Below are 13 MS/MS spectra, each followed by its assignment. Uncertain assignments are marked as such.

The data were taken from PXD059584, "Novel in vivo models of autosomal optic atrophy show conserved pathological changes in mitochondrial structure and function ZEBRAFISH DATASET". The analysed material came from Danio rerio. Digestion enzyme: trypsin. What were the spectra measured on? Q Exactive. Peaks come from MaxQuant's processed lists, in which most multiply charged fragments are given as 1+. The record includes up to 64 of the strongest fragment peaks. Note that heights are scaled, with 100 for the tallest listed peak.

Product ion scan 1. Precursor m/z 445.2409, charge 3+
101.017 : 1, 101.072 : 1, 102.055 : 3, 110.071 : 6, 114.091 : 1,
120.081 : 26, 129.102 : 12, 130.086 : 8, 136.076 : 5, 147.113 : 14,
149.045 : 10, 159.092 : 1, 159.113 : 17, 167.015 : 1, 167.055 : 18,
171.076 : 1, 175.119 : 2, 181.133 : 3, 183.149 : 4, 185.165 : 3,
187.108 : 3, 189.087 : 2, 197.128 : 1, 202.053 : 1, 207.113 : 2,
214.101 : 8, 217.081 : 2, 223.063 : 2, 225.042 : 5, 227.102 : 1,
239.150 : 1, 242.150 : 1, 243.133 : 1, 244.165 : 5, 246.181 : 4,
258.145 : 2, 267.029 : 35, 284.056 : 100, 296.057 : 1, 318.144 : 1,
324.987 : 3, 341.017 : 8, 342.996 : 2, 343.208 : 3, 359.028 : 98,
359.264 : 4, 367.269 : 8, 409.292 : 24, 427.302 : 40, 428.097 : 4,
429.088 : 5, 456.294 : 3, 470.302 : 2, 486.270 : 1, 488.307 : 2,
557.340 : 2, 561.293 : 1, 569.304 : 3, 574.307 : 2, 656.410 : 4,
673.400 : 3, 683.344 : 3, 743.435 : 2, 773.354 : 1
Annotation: no ion series assigned
Proposed peptide: no peptide assigned

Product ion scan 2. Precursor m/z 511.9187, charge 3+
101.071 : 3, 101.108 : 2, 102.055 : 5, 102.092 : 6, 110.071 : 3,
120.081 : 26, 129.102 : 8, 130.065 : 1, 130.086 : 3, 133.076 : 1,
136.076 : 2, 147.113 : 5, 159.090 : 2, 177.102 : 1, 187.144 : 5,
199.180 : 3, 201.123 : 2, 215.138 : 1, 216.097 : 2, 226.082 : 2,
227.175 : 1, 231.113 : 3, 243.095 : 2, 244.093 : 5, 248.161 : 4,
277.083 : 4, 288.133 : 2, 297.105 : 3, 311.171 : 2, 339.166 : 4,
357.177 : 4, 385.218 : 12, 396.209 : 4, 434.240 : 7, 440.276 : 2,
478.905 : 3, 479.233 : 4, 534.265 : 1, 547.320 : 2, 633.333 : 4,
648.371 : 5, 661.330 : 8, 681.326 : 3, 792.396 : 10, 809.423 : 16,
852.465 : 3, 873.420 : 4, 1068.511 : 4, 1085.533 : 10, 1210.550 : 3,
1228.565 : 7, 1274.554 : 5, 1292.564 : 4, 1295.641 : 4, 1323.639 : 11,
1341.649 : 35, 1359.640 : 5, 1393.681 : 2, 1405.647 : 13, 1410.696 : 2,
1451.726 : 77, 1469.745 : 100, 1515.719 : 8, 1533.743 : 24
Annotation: no ion series assigned
Proposed peptide: none found

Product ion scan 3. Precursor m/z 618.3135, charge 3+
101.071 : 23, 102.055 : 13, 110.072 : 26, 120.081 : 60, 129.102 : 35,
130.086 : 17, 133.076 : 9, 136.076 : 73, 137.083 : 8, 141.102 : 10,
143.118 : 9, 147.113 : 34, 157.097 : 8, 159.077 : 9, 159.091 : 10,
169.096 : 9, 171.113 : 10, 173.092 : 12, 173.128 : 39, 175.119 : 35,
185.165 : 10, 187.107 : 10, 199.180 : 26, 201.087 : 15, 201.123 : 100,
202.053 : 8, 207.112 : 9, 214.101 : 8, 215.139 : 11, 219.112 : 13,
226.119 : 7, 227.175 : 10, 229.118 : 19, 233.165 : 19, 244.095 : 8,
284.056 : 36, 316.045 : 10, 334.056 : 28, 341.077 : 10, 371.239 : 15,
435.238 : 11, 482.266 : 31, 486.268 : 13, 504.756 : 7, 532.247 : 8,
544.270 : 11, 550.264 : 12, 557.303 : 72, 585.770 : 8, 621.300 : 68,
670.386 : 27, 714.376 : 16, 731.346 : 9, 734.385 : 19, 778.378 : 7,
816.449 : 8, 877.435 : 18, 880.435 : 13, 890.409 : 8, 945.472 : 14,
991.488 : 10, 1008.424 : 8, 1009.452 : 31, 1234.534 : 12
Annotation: 175.119 y1 +R, 435.238 y3 +IM(+15.99), 550.264 y4 +D, 621.300 y5 +A, 734.385 y6 +I, 157.097 b2 +VG, 544.270 b5 +DSK(+57.02), 714.376 b7 +VA, 877.435 b8 +Y, 991.488 b9 +N, 371.239 y3-CH4SO, 486.268 y4-CH4SO, 557.303 y5-CH4SO, 670.386 y6-CH4SO, 129.102 a2, 101.071 imm. Q, 136.076 imm. Y
Proposed peptide: VGDSK(+57.02)VAYNQIADIM(+15.99)R (medium, 70%)

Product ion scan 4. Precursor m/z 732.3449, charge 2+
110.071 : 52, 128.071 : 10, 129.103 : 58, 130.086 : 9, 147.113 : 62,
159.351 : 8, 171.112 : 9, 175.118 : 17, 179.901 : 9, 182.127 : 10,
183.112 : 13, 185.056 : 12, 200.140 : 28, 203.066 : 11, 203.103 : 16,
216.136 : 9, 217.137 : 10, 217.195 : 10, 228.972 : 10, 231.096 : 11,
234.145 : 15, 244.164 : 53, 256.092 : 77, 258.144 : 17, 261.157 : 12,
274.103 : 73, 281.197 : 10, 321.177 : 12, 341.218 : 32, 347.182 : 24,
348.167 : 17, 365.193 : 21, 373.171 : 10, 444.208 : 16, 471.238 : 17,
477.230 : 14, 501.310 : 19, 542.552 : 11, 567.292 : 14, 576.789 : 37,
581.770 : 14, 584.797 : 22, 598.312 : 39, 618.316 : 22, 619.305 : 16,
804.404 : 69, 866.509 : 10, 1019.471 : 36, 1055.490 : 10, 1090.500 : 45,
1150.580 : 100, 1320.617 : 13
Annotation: 147.113 y1 +K, 261.157 y2 +N, 477.230 y4 +SE, 619.305 y6 +AA, 1019.471 y10, 203.066 b2 +DS, 274.103 b3 +A, 373.171 b4 +V, 444.208 b5 +A, 129.103 y1-H2O, 130.086 y1-NH3, 185.056 b2-H2O, 256.092 b3-H2O, 258.144 internal-SAV
Proposed peptide: DSAVANANTAASENK picked at isotope +1 (high, 99%)
Bonds covered: 8 of 14

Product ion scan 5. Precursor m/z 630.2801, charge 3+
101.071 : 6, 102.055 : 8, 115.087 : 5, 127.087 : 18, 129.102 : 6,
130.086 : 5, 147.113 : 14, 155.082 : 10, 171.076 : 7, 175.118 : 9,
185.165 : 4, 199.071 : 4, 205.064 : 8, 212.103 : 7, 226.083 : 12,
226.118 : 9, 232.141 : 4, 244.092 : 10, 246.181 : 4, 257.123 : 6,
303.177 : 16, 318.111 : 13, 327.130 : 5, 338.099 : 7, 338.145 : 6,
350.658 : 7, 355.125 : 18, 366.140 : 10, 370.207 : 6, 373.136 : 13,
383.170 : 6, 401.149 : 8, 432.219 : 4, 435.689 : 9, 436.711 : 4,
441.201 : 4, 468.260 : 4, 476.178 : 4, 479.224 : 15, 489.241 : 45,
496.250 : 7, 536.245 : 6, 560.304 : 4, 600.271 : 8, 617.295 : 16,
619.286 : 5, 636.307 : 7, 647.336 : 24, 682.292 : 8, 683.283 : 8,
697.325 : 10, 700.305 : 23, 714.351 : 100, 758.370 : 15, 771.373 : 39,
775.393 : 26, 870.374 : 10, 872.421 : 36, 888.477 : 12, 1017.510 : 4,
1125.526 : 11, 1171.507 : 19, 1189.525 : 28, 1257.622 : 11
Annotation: no ion series assigned
Proposed peptide: unassigned

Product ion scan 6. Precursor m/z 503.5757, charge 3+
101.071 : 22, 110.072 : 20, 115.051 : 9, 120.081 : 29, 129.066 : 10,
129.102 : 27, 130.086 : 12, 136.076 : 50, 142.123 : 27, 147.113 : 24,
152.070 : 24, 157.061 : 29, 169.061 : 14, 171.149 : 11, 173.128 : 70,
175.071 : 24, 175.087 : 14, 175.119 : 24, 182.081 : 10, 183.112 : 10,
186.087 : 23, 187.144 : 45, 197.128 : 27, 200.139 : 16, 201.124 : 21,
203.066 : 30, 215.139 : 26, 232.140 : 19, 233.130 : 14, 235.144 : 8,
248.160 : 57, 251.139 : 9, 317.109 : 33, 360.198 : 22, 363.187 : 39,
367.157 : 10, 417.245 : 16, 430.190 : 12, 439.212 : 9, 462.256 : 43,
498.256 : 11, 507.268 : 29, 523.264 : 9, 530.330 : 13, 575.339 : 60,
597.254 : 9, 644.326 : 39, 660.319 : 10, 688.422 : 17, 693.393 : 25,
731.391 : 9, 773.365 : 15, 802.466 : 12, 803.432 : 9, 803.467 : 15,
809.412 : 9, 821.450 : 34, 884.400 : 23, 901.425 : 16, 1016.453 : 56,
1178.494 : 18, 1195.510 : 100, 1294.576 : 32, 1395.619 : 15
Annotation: no ion series assigned
Proposed peptide: no peptide assigned

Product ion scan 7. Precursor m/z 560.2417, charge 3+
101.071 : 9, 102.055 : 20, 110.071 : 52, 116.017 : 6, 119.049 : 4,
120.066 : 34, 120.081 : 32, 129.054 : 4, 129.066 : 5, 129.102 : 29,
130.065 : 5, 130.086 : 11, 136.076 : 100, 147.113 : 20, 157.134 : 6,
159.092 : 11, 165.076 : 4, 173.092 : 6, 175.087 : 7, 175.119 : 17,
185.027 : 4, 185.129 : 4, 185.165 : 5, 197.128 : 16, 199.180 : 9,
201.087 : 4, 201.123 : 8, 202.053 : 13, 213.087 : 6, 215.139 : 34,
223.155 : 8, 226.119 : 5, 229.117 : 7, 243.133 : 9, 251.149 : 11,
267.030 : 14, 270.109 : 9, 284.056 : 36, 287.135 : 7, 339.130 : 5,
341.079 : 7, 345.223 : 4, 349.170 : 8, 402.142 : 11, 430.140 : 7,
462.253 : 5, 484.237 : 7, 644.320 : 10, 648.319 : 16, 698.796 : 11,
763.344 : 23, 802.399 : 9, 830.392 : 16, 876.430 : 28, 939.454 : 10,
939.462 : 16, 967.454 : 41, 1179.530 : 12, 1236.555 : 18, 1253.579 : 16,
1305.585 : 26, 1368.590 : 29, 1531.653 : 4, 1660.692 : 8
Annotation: 120.066 y1 +T, 644.320 b5, 830.392 b6 +W, 967.454 b7 +H, 484.237 b7++, 1179.530 b9 +PD, 1236.555 b10 +G, 698.796 b11++ +C(+57.02), 102.055 y1-H2O, 802.399 a6, 939.462 a7, 270.109 internal-PDG, 430.140 internal-PDGC(+57.02), 101.071 imm. Q, 110.071 imm. H, 136.076 imm. Y, 159.092 imm. W
Proposed peptide: IRDMQWHPDGC(+57.02)YT (high, 99%)
Error: +0.3 ppm
Bonds covered: 7 of 12

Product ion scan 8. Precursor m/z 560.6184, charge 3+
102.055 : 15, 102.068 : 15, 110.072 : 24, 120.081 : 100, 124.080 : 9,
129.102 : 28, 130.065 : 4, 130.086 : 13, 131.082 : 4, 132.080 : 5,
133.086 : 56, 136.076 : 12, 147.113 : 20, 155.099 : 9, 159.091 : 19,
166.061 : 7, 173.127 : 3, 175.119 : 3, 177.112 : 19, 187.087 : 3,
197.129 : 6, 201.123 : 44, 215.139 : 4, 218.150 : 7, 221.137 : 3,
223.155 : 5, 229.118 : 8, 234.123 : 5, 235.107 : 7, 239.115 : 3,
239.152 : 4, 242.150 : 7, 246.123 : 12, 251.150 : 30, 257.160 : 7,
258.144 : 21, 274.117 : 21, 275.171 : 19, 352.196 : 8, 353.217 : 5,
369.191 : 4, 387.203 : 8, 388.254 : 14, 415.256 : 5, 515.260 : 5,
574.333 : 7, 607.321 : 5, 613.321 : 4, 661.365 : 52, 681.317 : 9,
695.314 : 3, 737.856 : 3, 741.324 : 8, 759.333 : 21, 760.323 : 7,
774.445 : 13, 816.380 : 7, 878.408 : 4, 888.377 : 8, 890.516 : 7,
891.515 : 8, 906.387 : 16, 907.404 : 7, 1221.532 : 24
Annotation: 147.113 y1 +K, 275.171 y2 +Q, 388.254 y3 +I, 574.333 y4 +W, 661.365 y5 +S, 774.445 y6 +L, 251.150 b2 +IH, 352.196 b3 +T, 515.260 b4 +Y, 759.333 b6 +ED, 129.102 y1-H2O, 130.086 y1-NH3, 257.160 y2-H2O, 258.144 y2-NH3, 741.324 b6-H2O, 223.155 a2, 173.127 internal-LS-CO, 201.123 internal-LS, 239.115 internal-HT, 242.150 internal-IQ, 246.123 internal-SW-CO, 274.117 internal-SW, 369.191 internal-LSW-H2O, 387.203 internal-LSW, 102.055 imm. E, 110.072 imm. H, 120.081 imm. F, 136.076 imm. Y, 159.091 imm. W
Proposed peptide: IHTYEDFLSWIQK (high, 99%)
Error: -1.3 ppm
Bonds covered: 10 of 12

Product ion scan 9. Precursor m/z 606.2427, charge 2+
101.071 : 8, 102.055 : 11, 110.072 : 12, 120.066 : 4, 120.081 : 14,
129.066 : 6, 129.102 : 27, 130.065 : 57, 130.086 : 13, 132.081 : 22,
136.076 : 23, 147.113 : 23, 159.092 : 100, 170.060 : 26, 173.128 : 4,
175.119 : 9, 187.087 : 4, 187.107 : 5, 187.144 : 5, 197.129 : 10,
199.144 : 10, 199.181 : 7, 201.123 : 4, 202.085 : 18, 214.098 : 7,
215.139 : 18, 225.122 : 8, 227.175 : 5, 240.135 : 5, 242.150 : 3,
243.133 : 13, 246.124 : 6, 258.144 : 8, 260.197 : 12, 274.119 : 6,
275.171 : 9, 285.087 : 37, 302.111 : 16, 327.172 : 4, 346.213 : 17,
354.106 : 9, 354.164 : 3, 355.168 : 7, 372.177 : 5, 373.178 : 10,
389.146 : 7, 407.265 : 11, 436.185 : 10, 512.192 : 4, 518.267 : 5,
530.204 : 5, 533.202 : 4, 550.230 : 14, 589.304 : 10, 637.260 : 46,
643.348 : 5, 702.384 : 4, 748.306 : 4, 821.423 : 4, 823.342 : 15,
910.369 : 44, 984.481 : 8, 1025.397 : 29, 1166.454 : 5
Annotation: 147.113 y1 +K, 436.185 y3 +C(+57.02)Q(+0.98), 550.230 y4 +N, 637.260 y5 +S, 823.342 y6 +W, 910.369 y7 +S, 1025.397 y8 +D, 302.111 b2 +WD, 389.146 b3 +S, 129.102 y1-H2O, 130.086 y1-NH3, 258.144 y2-H2O, 533.202 y4-NH3, 274.119 a2, 159.092 imm. W
Proposed peptide: WDSWSNC(+57.02)Q(+0.98)K (medium, 75%); alternatively WDSWSN(+0.98)C(+57.02)QK (very low, 25%)
The peaks do not settle the modification site.

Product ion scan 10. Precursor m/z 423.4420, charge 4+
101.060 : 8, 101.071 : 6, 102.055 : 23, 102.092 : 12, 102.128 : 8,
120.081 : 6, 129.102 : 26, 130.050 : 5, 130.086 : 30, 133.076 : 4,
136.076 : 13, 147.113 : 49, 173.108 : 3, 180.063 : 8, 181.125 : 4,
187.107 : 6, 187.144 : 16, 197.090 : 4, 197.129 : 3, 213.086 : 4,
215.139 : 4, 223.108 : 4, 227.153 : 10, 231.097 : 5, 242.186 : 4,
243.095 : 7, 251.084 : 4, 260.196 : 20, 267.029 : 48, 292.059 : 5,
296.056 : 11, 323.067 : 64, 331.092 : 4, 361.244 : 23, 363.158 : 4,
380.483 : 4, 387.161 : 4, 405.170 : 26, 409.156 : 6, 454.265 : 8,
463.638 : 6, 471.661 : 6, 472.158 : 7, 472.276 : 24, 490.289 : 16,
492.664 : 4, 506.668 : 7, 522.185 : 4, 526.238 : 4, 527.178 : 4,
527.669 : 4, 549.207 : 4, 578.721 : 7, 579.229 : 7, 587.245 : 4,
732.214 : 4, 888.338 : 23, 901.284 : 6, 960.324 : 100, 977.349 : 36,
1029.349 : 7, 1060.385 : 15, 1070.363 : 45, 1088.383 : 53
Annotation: 147.113 y1 +K, 260.196 y2 +L, 361.244 y3 +T, 181.125 y3++, 490.289 y4 +E, 732.214 b6, 960.324 b8 +LD, 1088.383 b9 +Q, 129.102 y1-H2O, 130.086 y1-NH3, 242.186 y2-H2O, 472.276 y4-H2O, 1070.363 b9-H2O, 1060.385 a9, 187.144 internal-TL-CO, 197.129 internal-TL-H2O, 213.086 internal-ET-H2O, 215.139 internal-TL, 231.097 internal-ET, 101.071 imm. Q, 102.055 imm. E, 136.076 imm. Y
Proposed peptide: NSYEEALDQLETLK plus a calcium ion in place of two protons (+37.947 Da), site not determined (low, 45%); alternatively NSYEEALDQLETIK with a calcium ion in place of two protons (+37.947 Da); the site is not settled (low, 45%)
These differ only by I and L, which have the same mass.

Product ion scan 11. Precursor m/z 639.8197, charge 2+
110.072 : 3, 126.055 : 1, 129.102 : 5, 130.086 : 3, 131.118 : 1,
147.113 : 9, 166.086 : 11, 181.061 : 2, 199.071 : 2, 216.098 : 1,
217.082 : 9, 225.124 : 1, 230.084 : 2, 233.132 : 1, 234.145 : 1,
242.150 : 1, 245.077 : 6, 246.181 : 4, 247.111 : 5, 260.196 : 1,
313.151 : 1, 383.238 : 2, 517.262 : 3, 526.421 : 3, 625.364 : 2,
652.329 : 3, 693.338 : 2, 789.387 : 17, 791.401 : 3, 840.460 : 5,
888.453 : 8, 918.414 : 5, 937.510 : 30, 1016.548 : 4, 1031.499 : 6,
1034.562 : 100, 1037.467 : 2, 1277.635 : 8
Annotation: 147.113 y1 +K, 246.181 y2 +V, 383.238 y3 +H, 625.364 y5 +LE, 840.460 y7 +SQ, 937.510 y8 +P, 1034.562 y9 +P, 245.077 b2 +DE, 129.102 y1-H2O, 130.086 y1-NH3, 1016.548 y9-H2O, 217.082 a2, 216.098 internal-SQ, 242.150 internal-QL, 313.151 internal-PSQ, 652.329 internal-PPSQLE, 110.072 imm. H
Proposed peptide: DEPPSQLEHVK (high, 99%)
Error: -0.3 ppm
Bonds covered: 7 of 10

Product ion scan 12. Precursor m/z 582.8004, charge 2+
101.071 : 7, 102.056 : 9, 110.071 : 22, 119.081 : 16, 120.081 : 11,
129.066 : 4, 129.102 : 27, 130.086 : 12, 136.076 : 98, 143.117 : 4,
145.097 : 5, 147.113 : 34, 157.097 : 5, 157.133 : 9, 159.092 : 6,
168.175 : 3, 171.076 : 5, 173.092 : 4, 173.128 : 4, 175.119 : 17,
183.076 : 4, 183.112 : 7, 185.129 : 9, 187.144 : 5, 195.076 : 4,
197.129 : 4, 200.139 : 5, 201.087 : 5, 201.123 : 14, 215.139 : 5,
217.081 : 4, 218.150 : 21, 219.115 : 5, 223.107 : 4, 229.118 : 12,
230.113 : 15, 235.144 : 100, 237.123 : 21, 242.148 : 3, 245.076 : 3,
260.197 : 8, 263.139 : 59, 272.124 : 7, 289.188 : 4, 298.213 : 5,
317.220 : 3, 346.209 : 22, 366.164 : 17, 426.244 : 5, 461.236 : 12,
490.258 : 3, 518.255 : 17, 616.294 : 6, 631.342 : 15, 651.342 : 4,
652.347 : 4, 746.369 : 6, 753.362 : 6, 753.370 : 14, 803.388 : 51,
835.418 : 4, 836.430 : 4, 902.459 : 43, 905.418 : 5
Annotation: 147.113 y1 +K, 218.150 y2 +A, 289.188 y3 +A, 346.209 y4 +G, 461.236 y5 +N(+0.98), 518.255 y6 +G, 631.342 y7 +L, 746.369 y8 +D, 803.388 y9 +G, 902.459 y10 +V, 263.139 b2 +VY, 129.102 y1-H2O, 130.086 y1-NH3, 200.139 y2-H2O, 201.123 y2-NH3, 235.144 a2, 101.071 internal-GA-CO, 129.066 internal-GA, 157.097 internal-VG, 229.118 internal-DL, 272.124 internal-VGD, 136.076 imm. Y
Proposed peptide: VYVGDLGN(+0.98)GAAK (high, 99%)
Error: +3.4 ppm
Bonds covered: 10 of 11

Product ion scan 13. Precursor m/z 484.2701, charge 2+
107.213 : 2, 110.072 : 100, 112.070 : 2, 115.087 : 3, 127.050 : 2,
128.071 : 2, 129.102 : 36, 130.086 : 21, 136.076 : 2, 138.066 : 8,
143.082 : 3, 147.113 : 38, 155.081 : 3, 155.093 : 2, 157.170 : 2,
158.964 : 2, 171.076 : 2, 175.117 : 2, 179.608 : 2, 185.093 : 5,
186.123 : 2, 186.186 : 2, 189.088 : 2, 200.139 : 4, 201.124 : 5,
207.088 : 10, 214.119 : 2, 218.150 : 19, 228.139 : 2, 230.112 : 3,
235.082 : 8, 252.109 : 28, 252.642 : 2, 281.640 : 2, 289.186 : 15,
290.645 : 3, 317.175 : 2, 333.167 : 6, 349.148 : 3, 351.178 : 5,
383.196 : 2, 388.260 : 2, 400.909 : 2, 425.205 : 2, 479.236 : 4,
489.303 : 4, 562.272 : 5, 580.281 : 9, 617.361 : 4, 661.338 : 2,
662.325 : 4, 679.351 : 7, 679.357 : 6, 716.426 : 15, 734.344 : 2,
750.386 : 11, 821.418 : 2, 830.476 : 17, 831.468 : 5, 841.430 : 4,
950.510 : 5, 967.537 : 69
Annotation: 147.113 y1 +K, 218.150 y2 +A, 289.186 y3 +A, 489.303 y5 +TV, 617.361 y6 +Q, 716.426 y7 +V, 830.476 y8 +N, 252.109 b2 +HN, 351.178 b3 +V, 479.236 b4 +Q, 580.281 b5 +T, 290.645 b5++, 679.351 b6 +V, 750.386 b7 +A, 129.102 y1-H2O, 130.086 y1-NH3, 200.139 y2-H2O, 201.124 y2-NH3, 235.082 b2-NH3, 333.167 b3-H2O, 562.272 b5-H2O, 281.640 b5-H2O++, 661.338 b6-H2O, 662.325 b6-NH3, 967.537 prec, 115.087 internal-AA-CO, 143.082 internal-AA, 186.123 internal-NV-CO, 214.119 internal-NV, 230.112 internal-QT, 110.072 imm. H
Proposed peptide: HNVQTVAAK (high, 99%)
Error: +1.0 ppm
Bonds covered: 8 of 8